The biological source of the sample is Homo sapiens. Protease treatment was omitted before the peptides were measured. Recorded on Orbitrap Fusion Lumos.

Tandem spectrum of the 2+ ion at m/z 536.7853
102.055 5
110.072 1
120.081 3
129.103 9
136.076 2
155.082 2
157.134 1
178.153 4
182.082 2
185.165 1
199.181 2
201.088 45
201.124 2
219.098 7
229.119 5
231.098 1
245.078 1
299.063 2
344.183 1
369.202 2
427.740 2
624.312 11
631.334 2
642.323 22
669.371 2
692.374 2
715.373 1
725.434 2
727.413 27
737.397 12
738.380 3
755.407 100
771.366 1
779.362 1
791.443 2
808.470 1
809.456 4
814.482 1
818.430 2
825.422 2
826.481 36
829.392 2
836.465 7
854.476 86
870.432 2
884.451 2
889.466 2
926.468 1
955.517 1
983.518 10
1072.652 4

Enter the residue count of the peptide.
9 residues.

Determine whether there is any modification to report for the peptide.
No, there is none to report.

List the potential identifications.
  EERLNLVEA | 0.99

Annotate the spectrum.
102.055  a1+
201.088  y2-H2O+
201.124  internal-VE-CO
219.098  y2+
229.119  internal-VE
231.098  a2+
369.202  b6-H2O++
427.740  b7++
624.312  b5-H2O+
642.323  b5+
727.413  a6+
737.397  b6-H2O+
738.380  b6-NH3+
755.407  b6+
814.482  y7+
826.481  a7+
836.465  b7-H2O+
854.476  b7+
983.518  b8+

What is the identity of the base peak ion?
Assignment for m/z 755.407: b6+, i.e. the first 6 residues (EERLNL), charge 1+.